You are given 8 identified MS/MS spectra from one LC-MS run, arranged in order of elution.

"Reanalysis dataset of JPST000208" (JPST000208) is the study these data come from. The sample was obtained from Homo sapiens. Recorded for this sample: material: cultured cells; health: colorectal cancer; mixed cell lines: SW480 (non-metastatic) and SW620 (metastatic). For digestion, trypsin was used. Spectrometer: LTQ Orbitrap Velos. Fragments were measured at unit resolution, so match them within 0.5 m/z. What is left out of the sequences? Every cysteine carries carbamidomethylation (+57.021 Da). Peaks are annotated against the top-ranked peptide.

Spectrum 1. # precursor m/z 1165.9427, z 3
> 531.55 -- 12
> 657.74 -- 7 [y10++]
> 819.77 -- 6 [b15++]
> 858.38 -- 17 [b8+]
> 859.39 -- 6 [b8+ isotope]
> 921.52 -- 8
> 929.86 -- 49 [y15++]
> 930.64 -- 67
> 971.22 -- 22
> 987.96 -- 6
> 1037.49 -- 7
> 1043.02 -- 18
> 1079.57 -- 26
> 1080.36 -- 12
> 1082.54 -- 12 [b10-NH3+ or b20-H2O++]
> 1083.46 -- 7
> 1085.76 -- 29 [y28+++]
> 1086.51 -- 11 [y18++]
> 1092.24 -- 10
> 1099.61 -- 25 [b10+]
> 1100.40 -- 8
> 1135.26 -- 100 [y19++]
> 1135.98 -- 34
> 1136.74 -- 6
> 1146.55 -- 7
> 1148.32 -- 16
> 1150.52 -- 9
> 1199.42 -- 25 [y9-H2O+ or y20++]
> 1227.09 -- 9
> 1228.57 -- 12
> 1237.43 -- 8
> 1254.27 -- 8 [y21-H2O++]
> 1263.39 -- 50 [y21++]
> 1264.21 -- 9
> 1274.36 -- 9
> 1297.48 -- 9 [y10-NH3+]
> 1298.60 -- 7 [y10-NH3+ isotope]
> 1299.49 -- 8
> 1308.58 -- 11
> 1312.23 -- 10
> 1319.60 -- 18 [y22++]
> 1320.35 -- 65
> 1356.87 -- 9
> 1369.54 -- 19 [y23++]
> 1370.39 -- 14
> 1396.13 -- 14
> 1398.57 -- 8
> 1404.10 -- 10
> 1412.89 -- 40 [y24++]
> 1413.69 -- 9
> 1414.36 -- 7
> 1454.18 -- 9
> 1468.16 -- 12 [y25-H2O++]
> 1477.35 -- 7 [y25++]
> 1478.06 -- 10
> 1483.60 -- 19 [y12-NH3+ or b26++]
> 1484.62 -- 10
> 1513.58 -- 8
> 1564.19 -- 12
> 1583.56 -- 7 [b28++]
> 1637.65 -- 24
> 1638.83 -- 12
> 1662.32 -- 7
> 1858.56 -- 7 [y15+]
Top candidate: LKETAESVLKKPVVDCVVSVPCFYTDAERR
Certainty: 90%
Alternatives: none
Theoretical neutral mass: 3494.7902 Da
Error: +4.6 ppm

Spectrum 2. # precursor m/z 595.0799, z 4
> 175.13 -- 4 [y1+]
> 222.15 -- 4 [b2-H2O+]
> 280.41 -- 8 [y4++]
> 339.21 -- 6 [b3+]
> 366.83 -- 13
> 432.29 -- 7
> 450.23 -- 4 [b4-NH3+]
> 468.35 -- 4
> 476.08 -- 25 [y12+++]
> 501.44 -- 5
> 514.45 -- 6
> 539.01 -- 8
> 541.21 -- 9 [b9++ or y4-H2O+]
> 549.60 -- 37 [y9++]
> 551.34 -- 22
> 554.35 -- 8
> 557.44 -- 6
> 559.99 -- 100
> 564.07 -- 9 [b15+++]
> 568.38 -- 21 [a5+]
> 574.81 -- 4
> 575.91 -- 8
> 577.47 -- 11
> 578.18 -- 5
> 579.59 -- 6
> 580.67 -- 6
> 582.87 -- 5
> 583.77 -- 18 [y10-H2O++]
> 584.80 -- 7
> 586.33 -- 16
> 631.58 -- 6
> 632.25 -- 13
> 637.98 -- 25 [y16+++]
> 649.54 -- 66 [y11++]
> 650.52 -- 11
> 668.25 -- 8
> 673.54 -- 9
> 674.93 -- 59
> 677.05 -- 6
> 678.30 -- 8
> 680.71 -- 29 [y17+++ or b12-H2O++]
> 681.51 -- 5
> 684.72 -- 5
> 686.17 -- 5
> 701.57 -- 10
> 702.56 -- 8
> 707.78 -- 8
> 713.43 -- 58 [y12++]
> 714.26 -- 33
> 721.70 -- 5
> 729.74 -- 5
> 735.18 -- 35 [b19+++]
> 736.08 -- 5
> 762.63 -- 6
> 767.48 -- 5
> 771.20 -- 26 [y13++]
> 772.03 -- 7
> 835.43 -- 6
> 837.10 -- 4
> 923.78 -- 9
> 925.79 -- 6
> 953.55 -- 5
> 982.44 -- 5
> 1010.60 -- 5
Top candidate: (pyro)-QKVQELQDKLSPLAQELRDR
Certainty: 98%
Alternatives: none
Theoretical neutral mass: 2376.2761 Da
Error: +6.0 ppm

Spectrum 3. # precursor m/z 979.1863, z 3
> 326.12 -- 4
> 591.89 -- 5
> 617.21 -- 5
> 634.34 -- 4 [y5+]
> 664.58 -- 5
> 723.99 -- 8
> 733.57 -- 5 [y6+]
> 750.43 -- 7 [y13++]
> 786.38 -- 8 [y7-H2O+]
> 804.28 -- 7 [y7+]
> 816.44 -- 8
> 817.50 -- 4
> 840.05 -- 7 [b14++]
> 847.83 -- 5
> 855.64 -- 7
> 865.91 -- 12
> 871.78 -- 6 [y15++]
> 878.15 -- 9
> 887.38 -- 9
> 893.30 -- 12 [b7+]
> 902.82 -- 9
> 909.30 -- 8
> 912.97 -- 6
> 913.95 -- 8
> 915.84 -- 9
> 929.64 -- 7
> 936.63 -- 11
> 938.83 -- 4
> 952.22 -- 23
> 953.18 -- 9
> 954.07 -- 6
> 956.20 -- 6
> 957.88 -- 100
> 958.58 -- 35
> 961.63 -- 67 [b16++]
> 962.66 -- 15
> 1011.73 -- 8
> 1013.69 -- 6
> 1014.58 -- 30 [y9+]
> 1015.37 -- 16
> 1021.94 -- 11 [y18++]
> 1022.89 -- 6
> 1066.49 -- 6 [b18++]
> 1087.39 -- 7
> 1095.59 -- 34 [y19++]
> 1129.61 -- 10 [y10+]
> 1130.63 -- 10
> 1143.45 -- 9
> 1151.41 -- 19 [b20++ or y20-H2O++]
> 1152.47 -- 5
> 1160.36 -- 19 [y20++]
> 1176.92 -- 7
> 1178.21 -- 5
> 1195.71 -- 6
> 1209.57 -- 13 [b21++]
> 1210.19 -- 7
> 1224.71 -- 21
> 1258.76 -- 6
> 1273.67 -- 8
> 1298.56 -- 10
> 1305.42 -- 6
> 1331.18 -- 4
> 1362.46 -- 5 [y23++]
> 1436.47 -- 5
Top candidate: VLM(ox)EKEFPGFLENQKDPLAVDKIMK
Certainty: 99%
Alternatives: none
Theoretical neutral mass: 2934.5235 Da
Error: +4.6 ppm

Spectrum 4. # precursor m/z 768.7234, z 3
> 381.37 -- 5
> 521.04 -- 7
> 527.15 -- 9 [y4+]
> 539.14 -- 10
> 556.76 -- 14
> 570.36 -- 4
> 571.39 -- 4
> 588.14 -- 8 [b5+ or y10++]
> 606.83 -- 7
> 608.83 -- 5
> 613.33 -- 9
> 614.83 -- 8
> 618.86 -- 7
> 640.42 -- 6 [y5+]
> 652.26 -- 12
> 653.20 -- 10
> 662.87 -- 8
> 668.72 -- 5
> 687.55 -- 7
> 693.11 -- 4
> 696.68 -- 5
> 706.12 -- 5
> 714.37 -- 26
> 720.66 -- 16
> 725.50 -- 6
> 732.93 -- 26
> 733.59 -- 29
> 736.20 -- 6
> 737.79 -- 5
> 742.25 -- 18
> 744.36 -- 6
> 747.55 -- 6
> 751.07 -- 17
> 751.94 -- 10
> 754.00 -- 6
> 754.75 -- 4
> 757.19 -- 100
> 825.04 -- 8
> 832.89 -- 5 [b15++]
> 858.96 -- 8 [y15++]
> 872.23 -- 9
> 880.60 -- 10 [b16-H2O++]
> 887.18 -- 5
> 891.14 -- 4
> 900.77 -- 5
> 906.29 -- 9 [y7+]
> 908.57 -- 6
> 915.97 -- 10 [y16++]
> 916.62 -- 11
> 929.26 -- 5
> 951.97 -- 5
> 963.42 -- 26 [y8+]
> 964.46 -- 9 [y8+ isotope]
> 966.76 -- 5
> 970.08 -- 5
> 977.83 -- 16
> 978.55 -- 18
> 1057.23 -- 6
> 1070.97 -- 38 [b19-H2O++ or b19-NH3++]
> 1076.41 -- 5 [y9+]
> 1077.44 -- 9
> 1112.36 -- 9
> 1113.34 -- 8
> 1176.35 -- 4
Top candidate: QGCKNEEVLAVLGHELGHWK
Certainty: 90%
Alternatives: none
Theoretical neutral mass: 2303.1481 Da
Error: +0.1 ppm

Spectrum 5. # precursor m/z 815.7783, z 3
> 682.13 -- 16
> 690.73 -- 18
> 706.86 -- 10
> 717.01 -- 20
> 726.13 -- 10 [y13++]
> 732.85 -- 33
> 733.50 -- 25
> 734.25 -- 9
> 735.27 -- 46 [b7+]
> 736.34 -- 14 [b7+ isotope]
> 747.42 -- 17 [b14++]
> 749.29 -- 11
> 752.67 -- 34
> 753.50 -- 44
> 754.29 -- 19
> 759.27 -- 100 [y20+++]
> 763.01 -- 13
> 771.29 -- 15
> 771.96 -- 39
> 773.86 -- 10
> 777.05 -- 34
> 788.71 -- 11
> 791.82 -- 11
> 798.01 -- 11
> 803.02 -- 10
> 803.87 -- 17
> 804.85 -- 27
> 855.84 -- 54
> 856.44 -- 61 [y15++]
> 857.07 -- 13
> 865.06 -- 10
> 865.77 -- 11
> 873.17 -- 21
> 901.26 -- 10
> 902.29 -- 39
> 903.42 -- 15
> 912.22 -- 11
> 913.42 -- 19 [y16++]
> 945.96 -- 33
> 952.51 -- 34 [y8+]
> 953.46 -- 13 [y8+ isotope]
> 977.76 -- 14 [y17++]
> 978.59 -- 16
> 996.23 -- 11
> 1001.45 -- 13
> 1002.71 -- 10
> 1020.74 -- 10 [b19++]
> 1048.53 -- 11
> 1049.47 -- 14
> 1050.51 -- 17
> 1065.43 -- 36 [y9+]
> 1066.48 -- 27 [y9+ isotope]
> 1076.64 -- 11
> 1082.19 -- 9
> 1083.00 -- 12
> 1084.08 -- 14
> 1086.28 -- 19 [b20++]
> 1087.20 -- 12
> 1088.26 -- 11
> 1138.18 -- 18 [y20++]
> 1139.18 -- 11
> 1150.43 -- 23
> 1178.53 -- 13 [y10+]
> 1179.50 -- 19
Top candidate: AVTGYKDPYSGKLISLFQAMKK
Certainty: 99%
Alternatives: none
Theoretical neutral mass: 2444.3138 Da
Error: -0.3 ppm

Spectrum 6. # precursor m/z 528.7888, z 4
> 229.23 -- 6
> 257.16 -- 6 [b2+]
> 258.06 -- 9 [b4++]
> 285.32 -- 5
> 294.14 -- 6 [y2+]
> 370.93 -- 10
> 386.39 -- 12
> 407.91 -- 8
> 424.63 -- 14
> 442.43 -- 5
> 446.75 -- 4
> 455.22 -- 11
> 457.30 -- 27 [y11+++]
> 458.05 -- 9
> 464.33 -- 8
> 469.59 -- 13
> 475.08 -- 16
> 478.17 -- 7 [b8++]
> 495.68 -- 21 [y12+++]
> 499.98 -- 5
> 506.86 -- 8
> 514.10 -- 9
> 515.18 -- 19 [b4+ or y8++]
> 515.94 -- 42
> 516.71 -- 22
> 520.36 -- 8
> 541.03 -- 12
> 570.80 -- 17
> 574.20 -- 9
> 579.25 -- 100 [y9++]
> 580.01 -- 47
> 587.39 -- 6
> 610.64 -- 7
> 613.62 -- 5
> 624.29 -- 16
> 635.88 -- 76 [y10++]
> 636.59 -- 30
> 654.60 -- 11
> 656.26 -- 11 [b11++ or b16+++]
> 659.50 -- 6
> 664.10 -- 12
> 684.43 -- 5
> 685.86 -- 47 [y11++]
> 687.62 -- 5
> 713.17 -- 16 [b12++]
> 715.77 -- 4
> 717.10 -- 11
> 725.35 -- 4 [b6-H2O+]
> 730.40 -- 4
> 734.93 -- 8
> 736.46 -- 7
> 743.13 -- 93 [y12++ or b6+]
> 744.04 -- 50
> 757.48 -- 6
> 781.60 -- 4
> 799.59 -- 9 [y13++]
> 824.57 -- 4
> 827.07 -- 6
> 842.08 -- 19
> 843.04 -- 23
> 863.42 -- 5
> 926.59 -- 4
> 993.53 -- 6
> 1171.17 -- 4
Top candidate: KQEEIDVIQEVLEKHFK
Certainty: 99%
Alternatives: none
Theoretical neutral mass: 2111.1263 Da
Error: -0.1 ppm

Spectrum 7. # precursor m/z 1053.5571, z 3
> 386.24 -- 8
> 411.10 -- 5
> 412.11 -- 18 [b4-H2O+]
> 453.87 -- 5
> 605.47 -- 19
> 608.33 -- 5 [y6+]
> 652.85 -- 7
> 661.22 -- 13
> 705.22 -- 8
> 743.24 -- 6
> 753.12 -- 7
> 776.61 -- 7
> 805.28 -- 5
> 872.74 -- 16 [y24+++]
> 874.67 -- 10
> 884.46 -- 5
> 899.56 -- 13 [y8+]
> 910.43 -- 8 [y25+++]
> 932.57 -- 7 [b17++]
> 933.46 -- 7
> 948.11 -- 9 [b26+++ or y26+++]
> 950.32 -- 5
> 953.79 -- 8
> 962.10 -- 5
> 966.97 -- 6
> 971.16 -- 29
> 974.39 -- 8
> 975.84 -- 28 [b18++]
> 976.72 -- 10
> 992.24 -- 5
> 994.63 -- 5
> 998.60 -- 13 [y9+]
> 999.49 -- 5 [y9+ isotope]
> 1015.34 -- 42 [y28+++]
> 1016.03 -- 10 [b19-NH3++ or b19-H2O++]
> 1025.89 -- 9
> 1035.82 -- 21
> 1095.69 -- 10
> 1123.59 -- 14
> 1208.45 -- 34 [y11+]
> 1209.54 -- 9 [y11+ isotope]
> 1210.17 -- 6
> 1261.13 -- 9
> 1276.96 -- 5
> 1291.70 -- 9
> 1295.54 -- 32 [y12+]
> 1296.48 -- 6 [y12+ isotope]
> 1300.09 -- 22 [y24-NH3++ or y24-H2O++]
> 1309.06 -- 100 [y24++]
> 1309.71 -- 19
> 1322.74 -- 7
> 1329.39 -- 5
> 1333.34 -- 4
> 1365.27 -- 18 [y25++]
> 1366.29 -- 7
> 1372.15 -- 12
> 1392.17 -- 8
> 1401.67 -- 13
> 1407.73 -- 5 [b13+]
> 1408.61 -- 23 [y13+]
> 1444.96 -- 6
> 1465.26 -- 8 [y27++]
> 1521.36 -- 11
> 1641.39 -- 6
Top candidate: DNSILPPLDKEKGETLLSPLVMCGPHGLK
Certainty: 90%
Alternatives: none
Theoretical neutral mass: 3157.6515 Da
Error: -0.7 ppm

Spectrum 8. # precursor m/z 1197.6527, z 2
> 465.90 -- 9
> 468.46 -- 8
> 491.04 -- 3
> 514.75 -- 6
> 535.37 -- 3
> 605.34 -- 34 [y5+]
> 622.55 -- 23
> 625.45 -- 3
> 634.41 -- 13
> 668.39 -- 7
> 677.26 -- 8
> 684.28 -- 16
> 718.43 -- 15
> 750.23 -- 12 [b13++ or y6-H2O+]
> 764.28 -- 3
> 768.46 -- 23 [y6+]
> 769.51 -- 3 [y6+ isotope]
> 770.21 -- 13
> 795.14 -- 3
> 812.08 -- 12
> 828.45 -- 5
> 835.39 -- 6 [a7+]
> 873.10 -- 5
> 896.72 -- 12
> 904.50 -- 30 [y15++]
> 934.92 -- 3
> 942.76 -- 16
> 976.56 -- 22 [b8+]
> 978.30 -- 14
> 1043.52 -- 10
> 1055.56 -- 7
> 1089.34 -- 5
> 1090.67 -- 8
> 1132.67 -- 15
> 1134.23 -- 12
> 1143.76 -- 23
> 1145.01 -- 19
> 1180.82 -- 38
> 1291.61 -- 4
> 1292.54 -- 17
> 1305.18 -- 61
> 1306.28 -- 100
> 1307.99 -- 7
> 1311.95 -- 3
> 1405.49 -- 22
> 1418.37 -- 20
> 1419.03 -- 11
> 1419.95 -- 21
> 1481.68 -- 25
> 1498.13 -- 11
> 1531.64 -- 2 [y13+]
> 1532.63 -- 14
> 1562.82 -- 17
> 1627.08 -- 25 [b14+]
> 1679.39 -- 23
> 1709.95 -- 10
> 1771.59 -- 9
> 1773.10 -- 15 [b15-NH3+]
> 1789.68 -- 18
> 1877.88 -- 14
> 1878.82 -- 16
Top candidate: NVNIFKFIIPNVVKYSPNCK
Certainty: 90%
Alternatives: none
Theoretical neutral mass: 2393.2930 Da
Error: -0.9 ppm